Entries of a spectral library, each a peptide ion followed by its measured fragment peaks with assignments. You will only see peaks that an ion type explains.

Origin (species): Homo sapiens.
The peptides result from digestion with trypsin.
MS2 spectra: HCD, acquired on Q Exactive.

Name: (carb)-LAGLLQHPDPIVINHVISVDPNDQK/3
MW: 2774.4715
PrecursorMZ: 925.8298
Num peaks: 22
110.071 100 immonium H
129.102 35 a1
147.113 16 y1
157.097 13 b1
183.148 13 internal PI-CO
201.123 13 internal IS
211.143 11 internal PI
228.134 21 b2
242.149 14 internal LQ
258.143 18 y2-NH3
275.171 18 y2
285.156 45 b3
327.128 13 internal DPN
398.238 26 b4
601.292 80 y5
716.317 13 y6
776.439 38 b7
902.419 17 y8
920.148 15 prec-NH3+++
988.518 12 b9
1000.522 11 y18++
1015.504 33 y9
Confidence in the match: 90%

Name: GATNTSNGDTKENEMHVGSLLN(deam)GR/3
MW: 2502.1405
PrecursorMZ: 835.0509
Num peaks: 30
110.071 55 immonium H
129.065 13 b2
158.091 8 y1-NH3
175.118 13 y1
198.086 11 internal TN-H2O
212.101 10 b3-H2O
215.114 8 y2-NH3
216.097 24 internal TN
230.114 10 b3
232.139 100 y2
269.108 7 internal MH
347.167 12 y3
460.252 7 y4
477.260 13 y9++
717.386 61 y7
816.457 34 y8
829.048 9 prec-H2O+++
829.377 19 prec-NH3+++
843.411 9 y15++
843.916 10 y15++ isotope
844.362 7 b16++
929.439 7 y17++
953.509 20 y9
986.456 8 y18++
1029.979 13 y19++
1080.507 9 y20++
1084.551 8 y10
1136.501 8 b22++
1137.526 9 y21++
1327.644 7 y12
Confidence in the match: 99%